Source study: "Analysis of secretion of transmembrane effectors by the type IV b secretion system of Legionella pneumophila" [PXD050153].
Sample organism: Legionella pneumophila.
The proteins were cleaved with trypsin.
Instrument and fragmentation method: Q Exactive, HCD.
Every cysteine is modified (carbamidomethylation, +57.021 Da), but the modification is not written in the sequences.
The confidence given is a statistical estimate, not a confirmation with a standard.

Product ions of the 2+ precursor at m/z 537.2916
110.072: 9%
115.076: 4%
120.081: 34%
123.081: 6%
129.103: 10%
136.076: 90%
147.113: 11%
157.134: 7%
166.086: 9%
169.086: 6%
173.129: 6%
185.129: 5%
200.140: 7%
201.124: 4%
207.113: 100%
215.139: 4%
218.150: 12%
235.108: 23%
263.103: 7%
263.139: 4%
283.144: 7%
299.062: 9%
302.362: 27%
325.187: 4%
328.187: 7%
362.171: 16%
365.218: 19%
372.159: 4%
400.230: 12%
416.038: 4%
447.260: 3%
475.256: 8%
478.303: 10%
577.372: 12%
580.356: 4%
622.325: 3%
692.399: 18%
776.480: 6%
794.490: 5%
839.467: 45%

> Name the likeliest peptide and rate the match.
* AYFDVLFAK, high, 90%

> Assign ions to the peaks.
* 147.113 = y1
* 218.150 = y2
* 365.218 = y3
* 478.303 = y4
* 577.372 = y5
* 692.399 = y6
* 839.467 = y7
* 235.108 = b2
* 129.103 = y1-H2O
* 200.140 = y2-H2O
* 201.124 = y2-NH3
* 207.113 = a2
* 263.103 = internal-FD
* 328.187 = internal-DVL
* 362.171 = internal-FDV
* 475.256 = internal-FDVL
* 120.081 = immonium F
* 136.076 = immonium Y

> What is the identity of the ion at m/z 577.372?
Ion y5 is the peak at m/z 577.372: the last 5 residues (VLFAK), charge 1+.